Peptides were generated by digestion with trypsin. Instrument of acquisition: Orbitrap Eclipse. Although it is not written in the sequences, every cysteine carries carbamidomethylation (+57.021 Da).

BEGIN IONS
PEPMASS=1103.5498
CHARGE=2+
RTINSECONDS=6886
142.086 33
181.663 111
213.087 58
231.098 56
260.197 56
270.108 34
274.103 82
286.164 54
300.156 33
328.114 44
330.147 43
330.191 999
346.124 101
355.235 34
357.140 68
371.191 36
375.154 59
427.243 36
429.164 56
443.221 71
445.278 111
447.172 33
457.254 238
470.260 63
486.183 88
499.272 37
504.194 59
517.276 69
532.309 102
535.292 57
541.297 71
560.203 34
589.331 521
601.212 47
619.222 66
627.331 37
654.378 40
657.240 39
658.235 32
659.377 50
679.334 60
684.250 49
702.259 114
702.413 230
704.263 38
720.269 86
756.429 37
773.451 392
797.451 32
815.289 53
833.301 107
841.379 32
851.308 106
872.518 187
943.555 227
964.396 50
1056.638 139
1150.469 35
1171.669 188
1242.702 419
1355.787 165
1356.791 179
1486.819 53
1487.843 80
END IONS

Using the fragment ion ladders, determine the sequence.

At charge 2+, a precursor m/z of 1103.5498 gives a neutral mass of 2205.085 Da.

y ions: C-terminus first, starting mass water plus a proton (19.018):
y2 260.197: +241.179 = possibly K + L/I
y4 445.278: +185.081 = possibly A + N, or G + Q
y5 532.309: +87.031 = S
y6 589.331: +57.022 = G
y7 702.413: +113.082 = L/I
y8 773.451: +71.038 = A
y9 872.518: +99.067 = V
y10 943.555: +71.037 = A
y11 1056.638: +113.083 = L/I
y12 1171.669: +115.031 = D
y13 1242.702: +71.033 = A
y14 1355.787: +113.085 = L/I
y15 1486.819: +131.032 = M
From the last y ion up to MH+: 719.27 = unidentified residues

We read the b series from the N-terminus, starting from a proton (1.007):
b 274.103: +273.096 = possibly C(+57.02) + L/I, or S + W
b 375.154: +101.051 = T
b 504.194: +129.040 = E
b 619.222: +115.028 = D
b 720.269: +101.047 = T
b 851.308: +131.039 = M
b 964.396: +113.088 = L/I
b 1150.469: +186.073 = possibly W, or A + D, or E + G

Partial sequence: {273.096}TEDTMLADLAVALGS{185.081}{241.179}. L is written for L/I.

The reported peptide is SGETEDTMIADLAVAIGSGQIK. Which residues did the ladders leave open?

SGE accounts for the 273.096 gap (calc. 273.096).
GQ accounts for the 185.081 gap (calc. 185.080).
IK accounts for the 241.179 gap (calc. 241.179).
Peptide mass: 2205.083 Da (calculated).

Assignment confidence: almost certain
Marked peaks: 213.09 (internal ET-H2O), 231.10 (internal ET), 260.20 (y2+), 274.10 (b3+), 300.16 (internal IAD), 328.11 (internal TED-H2O), 346.12 (internal TED), 355.24 (internal LAVA), 357.14 (b4-H2O+), 371.19 (internal ADLA), 375.15 (b4+), 445.28 (y4+), 447.17 (internal TEDT), 486.18 (b5-H2O+), 504.19 (b5+), 532.31 (y5+), 589.33 (y6+), 601.21 (b6-H2O+), 619.22 (b6+), 702.26 (b7-H2O+), 702.41 (y7+), 720.27 (b7+), 756.43 (y8-NH3+), 773.45 (y8+), 833.30 (b8-H2O+), 851.31 (b8+), 872.52 (y9+), 943.56 (y10+), 964.40 (b9+), 1056.64 (y11+), 1150.47 (b11+), 1171.67 (y12+), 1242.70 (y13+), 1355.79 (y14+), 1356.79 (y14+ 13C), 1486.82 (y15+)